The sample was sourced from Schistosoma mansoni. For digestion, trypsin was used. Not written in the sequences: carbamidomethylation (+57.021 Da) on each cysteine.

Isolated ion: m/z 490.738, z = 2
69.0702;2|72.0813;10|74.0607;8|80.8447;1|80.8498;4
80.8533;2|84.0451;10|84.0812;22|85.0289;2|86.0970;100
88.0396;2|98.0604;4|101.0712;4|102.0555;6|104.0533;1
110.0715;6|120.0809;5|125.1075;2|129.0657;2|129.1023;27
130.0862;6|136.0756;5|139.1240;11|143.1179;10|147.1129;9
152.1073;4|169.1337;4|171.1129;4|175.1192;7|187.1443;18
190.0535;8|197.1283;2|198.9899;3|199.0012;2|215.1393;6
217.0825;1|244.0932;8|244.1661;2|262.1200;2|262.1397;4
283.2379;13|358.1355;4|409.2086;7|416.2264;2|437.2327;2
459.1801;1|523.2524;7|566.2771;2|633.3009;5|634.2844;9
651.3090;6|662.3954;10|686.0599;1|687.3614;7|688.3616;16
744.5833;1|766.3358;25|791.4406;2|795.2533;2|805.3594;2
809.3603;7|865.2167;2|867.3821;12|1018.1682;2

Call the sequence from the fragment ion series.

The precursor at m/z 490.738 with charge 2+ has a neutral mass of 979.461 Da.

y ions: C-terminus first, starting mass water plus a proton (19.018):
y1 147.1129: +128.0951 = K
y2 262.1397: +115.0268 = D
y3 409.2086: +147.0689 = F
y4 523.2524: +114.0438 = N
y5 651.3090: +128.0566 = Q
y6 766.3358: +115.0268 = D
y7 867.3821: +101.0463 = T
Delta (MH+ - last y): 113.09 = L/I

The matched peptide is LTDQNFDK, calculated mass 979.461 Da. Caveat: nothing in these steps tells L from I.

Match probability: 99%
Fragment annotation:
immonium T	74.06
immonium Q-NH3	84.05
immonium K-NH3	84.08
immonium L/I	86.10
immonium D	88.04
immonium Q	101.07
immonium F	120.08
y1-H2O	129.10
y1-NH3	130.09
y1	147.11
a2	187.14
b2-H2O	197.13
b2	215.14
internal-TD	217.08
internal-DQ	244.09
internal-NF	262.12
y2	262.14
internal-DQN	358.14
y3	409.21
internal-TDQN	459.18
y4	523.25
y5-H2O	633.30
y5-NH3	634.28
y5	651.31
y6	766.34
y7	867.38